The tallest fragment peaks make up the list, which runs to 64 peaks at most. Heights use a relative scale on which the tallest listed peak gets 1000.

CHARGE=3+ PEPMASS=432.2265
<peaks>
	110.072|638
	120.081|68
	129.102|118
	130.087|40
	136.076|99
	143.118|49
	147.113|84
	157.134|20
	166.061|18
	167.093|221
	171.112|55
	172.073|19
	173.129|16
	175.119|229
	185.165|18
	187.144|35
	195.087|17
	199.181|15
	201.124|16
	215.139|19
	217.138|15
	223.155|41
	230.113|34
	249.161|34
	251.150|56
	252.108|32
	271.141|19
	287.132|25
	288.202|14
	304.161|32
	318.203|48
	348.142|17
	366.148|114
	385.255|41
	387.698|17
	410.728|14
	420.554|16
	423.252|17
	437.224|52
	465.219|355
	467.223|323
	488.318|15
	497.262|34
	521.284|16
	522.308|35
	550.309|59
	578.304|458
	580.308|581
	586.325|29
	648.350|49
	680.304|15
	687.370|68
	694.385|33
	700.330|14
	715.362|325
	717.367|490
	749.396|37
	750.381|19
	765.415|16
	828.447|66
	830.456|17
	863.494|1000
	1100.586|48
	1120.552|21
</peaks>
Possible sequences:
1) [Carbamidomethyl]-HGNVLHLYER | uncertain, 50%
2) H[Carbamidomethyl]GNVLHLYER | uncertain, 40%
Localization is not certain.
Neutral mass: 1293.658 Da
Ions assigned, taking the likeliest candidate: {"175.12": "y1", "304.16": "y2", "467.22": "y3", "580.31": "y4", "717.37": "y5", "830.46": "y6", "1100.59": "y9", "195.09": "b1", "252.11": "b2", "366.15": "b3", "465.22": "b4", "578.30": "b5", "715.36": "b6", "828.45": "b7", "1120.55": "b9", "287.13": "y2-NH3", "348.14": "b3-H2O", "167.09": "a1", "437.22": "a4", "550.31": "a5", "687.37": "a6", "172.07": "int GN", "223.16": "int LH-CO", "251.15": "int LH", "271.14": "int GNV", "110.07": "imm(H)", "136.08": "imm(Y)"}

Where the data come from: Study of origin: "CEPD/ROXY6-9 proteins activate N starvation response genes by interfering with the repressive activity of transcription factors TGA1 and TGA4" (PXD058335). The origin of the sample is Arabidopsis thaliana. Sample details: strain: Col-0; material: root; treatment: biotin 150 µM, 1 h; extract: streptavidin pull-down of biotinylated proteins. The sample was digested using trypsin. Mass spectrometer: Q Exactive HF. Fragment peaks have been charge-reduced to 1+ wherever their charge could be determined.